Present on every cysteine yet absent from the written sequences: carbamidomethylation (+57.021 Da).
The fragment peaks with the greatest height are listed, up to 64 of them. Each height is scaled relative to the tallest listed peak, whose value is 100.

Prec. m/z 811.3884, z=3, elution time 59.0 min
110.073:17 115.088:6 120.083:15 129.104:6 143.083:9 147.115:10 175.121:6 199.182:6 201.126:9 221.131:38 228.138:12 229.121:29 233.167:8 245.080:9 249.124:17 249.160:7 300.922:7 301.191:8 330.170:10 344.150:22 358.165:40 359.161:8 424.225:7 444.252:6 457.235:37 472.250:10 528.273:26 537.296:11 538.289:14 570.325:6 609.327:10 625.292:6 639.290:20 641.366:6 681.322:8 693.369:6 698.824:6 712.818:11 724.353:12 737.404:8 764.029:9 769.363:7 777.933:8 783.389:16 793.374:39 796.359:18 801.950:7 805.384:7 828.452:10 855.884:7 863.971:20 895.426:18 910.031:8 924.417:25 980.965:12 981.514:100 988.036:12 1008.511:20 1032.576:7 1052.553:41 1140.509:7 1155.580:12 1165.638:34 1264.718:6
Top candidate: AATDLIHCEEHFLVDEFTER (confidence 99%)
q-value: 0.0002; Source protein: 2-succinyl-5-enolpyruvyl-6-hydroxy-3-cyclohexene-1-carboxylate synthase (menD, A0AAW9JUB2); Measured neutral mass: 2431.143 Da
Explained peaks:
mz,ion
175.12,y1+
681.32,y5+
796.36,y6+
895.43,y7+
1008.51,y8+
1155.58,y9+
855.88,y13++
924.42,y14++
980.97,y15++
764.03,y18+++
143.08,b2+
359.16,b4+
472.25,b5+
1140.51,b10+
639.29,b11++
712.82,b12++
769.36,b13++
115.09,a2+
444.25,a5+
805.38,prec-H2O+++
330.17,internal-TDL
344.15,internal-VDE
110.07,imm(H)
120.08,imm(F)
Likely also present: IDEVLAPFAELNYK, charge 2, m/z 811.44; its peaks: y1+ 147.12, b2+ 229.12, b3+ 358.17, y3+ 424.23, b4+ 457.24, y8+ 981.51, y9+ 1052.55, y10+ 1165.64

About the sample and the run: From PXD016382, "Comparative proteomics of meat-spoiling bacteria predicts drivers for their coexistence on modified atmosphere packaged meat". Conditions of this sample: material: bacterial cells; medium: meat simulation medium; time: exponential growth phase. Proteins were proteolysed with trypsin. Mass spectrometer Q Exactive HF-X, fragmentation HCD.